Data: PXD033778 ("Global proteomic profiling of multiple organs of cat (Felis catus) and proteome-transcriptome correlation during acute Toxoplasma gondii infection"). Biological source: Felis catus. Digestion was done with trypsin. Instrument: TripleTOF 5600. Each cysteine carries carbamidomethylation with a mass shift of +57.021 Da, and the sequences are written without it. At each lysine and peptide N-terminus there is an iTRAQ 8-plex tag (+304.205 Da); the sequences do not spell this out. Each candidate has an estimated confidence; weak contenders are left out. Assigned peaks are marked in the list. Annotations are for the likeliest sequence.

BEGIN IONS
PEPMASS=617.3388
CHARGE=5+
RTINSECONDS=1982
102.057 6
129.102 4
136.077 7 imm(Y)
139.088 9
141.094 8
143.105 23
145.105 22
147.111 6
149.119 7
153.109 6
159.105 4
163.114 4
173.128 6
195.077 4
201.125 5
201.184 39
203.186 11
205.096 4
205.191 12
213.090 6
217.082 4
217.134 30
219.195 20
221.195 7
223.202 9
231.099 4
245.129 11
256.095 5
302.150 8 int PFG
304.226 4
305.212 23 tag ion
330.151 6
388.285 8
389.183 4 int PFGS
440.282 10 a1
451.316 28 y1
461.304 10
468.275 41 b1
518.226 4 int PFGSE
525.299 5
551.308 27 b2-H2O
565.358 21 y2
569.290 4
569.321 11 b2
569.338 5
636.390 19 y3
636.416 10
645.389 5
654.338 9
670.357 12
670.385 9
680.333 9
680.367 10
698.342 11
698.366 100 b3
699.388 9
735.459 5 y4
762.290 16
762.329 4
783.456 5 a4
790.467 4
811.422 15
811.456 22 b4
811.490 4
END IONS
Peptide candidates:
#1 YTELPFGSEEDLKETVANK [fairly confident]
Precursor mass error: -2.0 ppm; Intensity explained: 43%; Backbone bonds with an ion: 8 of 18; Taxon: Felis catus; Order not shown by the fragments: P5-T15